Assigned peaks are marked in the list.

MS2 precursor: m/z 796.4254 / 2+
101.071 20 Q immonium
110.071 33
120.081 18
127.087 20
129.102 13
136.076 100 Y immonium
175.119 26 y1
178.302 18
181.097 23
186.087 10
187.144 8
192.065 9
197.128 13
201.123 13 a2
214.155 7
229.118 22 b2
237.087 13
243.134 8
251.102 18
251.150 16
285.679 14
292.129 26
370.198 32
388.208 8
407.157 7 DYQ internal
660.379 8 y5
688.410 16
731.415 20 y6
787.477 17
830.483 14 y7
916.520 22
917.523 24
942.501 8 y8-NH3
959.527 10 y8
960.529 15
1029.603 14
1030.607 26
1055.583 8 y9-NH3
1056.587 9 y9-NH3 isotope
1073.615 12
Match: LDYQLEVANVK(carb)TR
Confidence: 0.85
Alternatives: something else (0.15)
Modifications: carbamylation on K11 | Monoisotopic mass: 1590.8366 Da | Precursor error: -0.2 ppm | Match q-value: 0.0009 | Protein: ATP synthase subunit b (O3P69_016111, A0AAW0TA60) | Position in protein: 289-301 | Protein's organism: Scylla paramamosain | Order taken from the database: L1-D2, Y3-L5, N9-T12

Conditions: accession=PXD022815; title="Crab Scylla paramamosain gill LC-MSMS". The material is from Scylla paramamosain. Digestion of the proteins employed trypsin. MS/MS on Orbitrap Fusion Lumos, fragmentation by HCD.